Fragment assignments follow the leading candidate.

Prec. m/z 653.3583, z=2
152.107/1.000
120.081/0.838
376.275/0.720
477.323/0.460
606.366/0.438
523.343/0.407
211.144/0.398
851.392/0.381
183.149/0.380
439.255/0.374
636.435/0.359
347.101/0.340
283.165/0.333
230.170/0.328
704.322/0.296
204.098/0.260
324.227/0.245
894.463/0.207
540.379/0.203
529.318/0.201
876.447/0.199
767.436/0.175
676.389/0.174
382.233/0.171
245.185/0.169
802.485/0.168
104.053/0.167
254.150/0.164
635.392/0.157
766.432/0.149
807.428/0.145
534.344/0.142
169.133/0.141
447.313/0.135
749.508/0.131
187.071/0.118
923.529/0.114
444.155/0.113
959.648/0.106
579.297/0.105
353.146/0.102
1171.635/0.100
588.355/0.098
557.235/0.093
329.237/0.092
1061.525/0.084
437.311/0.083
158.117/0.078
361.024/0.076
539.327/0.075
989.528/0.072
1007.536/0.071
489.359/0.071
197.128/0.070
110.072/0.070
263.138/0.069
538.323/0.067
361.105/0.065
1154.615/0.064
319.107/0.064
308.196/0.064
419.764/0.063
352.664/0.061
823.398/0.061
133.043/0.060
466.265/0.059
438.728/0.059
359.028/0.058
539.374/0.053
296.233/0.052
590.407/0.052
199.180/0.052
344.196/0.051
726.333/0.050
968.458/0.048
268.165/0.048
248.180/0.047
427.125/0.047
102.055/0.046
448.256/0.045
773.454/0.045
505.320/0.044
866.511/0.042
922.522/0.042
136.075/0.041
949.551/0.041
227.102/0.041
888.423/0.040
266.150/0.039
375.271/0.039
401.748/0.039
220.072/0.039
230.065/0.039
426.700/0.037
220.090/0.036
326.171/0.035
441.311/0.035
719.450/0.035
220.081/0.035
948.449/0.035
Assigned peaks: 245.185 = y2 +LL, 704.322 = b4, 851.392 = b5 +F, 948.449 = b6 +P, 1061.525 = b7 +I, 437.311 = y4-H2O, 823.398 = a5, 102.055 = imm E, 120.081 = imm F, 133.043 = imm C(cam), 230.170 = whole tag
Interpretation: (+229.16)-NAC(+57.02)EFPILL, probability 0.30
Neutral mass: 1304.702 Da

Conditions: Material from Oceanidesulfovibrio marinus was analysed. The protease used was trypsin. Tandem mass spectra were obtained on Q Exactive Plus by means of HCD fragmentation.